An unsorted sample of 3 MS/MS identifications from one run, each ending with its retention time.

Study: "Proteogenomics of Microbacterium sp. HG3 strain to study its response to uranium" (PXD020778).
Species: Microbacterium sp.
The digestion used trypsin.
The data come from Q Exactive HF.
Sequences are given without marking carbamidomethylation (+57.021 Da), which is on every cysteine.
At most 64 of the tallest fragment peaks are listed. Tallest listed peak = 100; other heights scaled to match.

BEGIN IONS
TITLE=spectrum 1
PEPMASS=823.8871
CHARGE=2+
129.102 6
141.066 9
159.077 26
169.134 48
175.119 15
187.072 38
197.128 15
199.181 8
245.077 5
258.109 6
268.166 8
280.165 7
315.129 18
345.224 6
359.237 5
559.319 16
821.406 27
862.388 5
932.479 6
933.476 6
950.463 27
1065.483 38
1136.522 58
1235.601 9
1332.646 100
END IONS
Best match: GEQPVADEFDEALAR
Assignment confidence: secure
Identified fragments:
a2	159.077
int. PV-CO	169.134
y1	175.119
b2	187.072
int. PV	197.128
int. DE	245.077
int. EQ	258.109
int. PVA	268.166
b3	315.129
y3	359.237
y5	559.319
y7	821.406
y8	950.463
y9	1065.483
y10	1136.522
y11	1235.601
y12	1332.646
Eluted at 67.5 min

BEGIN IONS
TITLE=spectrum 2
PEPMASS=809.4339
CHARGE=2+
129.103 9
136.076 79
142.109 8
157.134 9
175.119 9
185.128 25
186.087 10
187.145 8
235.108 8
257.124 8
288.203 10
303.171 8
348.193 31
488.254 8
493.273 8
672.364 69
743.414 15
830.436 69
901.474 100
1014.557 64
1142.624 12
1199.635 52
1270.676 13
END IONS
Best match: LAYAGQLASAPGTELR
Assignment confidence: secure
Identified fragments:
Imm-Y	136.076
a2	157.134
y1	175.119
b2	185.128
int. GQ	186.087
int. AY	235.108
int. AGQ	257.124
y2	288.203
b3	348.193
y6	672.364
y7	743.414
y8	830.436
y9	901.474
y10	1014.557
y11	1142.624
y12	1199.635
y13	1270.676
Eluted at 57.0 min

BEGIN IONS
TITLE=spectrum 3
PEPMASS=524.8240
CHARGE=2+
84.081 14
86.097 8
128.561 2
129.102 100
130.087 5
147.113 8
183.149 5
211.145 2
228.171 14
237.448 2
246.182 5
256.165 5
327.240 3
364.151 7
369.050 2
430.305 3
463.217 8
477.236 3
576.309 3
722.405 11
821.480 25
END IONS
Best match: VKVYEAIVK
Assignment confidence: secure
Identified fragments:
Imm-K-NH3	84.081
Imm-L/I	86.097
y1-H2O	129.102
y1-NH3	130.087
y1	147.113
b2-NH3	211.145
b2	228.171
y2	246.182
b3	327.240
int. YEA	364.151
y4	430.305
int. VYEA	463.217
int. YEAI	477.236
y6	722.405
y7	821.480
Eluted at 25.4 min